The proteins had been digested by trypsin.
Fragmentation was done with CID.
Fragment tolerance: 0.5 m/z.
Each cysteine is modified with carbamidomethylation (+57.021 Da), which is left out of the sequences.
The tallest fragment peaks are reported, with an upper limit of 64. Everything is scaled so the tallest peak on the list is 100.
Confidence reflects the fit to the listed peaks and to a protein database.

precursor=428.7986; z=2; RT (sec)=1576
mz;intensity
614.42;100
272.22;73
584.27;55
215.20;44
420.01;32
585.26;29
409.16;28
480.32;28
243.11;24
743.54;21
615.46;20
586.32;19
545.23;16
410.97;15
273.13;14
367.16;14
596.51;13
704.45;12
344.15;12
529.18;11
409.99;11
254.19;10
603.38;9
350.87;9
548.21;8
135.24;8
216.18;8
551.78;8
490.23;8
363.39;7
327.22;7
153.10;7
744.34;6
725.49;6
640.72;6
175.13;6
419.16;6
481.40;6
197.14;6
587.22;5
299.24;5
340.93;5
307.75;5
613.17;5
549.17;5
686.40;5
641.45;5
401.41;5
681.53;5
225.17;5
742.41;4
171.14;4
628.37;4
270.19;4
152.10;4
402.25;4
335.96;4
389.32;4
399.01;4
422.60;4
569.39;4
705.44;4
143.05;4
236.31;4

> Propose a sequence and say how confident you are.
LEK(+6)LLTK(+6)
ID confidence: 0.99

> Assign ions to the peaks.
153.10: y1+, 215.20: a2+, 225.17: b2-H2O+, 243.11: b2+, 254.19: y2+, 307.75: y5++, 367.16: y3+, 420.01: p-H2O++, 480.32: y4+, 481.40: y4+ iso1, 490.23: b4+, 603.38: b5+, 614.42: y5+, 615.46: y5+ iso1, 686.40: b6-H2O+, 704.45: b6+, 705.44: b6+ iso1, 725.49: y6-H2O+, 743.54: y6+